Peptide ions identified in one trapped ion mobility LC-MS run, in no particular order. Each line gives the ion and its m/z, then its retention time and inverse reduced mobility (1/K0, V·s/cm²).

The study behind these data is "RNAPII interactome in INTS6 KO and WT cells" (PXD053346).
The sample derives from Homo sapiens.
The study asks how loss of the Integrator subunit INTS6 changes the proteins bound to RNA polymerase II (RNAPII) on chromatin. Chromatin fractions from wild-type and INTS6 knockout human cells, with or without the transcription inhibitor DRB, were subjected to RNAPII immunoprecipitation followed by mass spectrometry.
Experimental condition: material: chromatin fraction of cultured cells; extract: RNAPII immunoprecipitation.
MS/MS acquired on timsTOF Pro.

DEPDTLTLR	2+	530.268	19.8	0.833
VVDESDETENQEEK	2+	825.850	7.8	0.972
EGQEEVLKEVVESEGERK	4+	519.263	23.5	0.811
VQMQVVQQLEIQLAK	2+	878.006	38.6	1.116
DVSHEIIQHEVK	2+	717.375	15.5	0.966
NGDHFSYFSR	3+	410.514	17.6	0.740
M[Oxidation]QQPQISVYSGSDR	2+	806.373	17.3	0.971
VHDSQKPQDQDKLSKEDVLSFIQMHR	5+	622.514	25.6	0.866
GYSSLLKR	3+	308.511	14.4	0.684
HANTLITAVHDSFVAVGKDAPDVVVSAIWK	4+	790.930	42.2	0.971
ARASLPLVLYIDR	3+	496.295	32.9	0.817
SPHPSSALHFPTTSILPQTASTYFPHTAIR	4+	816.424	31.8	0.996
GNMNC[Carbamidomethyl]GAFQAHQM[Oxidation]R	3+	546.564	10.5	0.809
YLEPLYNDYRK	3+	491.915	20.6	0.802
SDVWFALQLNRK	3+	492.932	31.4	0.781
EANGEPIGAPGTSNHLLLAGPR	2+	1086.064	24.4	1.173
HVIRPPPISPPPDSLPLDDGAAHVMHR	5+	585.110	25.1	0.887
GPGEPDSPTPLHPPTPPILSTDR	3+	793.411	28.5	0.916
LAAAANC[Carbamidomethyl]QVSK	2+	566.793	8.7	0.857
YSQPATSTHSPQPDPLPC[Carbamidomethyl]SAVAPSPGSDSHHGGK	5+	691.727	15.8	0.884
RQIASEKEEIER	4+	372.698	8.0	0.710
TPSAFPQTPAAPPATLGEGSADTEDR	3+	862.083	26.3	0.971
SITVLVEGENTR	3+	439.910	22.4	0.773
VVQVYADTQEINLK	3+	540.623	25.2	0.814
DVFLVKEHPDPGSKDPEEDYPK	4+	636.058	19.3	0.897
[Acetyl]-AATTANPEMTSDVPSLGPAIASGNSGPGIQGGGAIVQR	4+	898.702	36.6	1.137
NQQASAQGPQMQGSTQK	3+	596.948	8.2	0.795
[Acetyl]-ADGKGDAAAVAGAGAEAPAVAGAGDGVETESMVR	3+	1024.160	26.7	1.161
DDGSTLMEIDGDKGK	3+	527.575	18.9	0.803
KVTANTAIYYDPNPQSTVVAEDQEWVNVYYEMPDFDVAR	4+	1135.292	42.0	1.030
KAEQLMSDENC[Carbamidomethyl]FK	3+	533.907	15.9	0.756
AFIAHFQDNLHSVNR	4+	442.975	20.4	0.796
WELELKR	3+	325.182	21.7	0.692
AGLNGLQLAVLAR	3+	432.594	34.9	0.746
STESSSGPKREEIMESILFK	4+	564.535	27.4	0.855
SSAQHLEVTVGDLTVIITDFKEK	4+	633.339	41.7	0.927
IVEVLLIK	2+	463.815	31.2	0.801
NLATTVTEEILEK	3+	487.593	37.2	0.767
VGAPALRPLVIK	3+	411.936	24.0	0.817
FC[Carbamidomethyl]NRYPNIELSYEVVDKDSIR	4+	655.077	28.0	0.925
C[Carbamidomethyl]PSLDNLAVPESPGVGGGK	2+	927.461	26.7	1.081
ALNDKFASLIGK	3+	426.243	26.4	0.699
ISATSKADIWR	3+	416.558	10.3	0.699
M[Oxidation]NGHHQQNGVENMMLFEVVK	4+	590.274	28.6	0.863
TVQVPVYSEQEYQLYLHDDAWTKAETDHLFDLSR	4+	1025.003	37.6	1.129
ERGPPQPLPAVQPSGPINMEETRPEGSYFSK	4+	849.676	27.0	1.034
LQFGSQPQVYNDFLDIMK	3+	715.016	42.5	0.875
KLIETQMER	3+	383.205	11.9	0.683
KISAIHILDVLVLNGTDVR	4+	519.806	40.0	0.850
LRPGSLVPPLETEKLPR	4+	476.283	25.2	0.831
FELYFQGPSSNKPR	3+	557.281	25.3	0.780
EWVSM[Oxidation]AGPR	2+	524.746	14.8	0.831
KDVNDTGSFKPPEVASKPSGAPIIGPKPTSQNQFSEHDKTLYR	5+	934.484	20.0	1.057
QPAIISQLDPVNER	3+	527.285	28.6	0.814
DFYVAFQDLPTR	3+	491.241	36.0	0.797
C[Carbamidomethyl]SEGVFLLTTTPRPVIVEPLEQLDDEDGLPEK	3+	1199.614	42.1	1.107
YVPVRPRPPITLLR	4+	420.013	23.8	0.793
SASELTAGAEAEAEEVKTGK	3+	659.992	20.6	0.897
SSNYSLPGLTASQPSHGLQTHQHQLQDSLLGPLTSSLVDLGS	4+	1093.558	41.9	1.065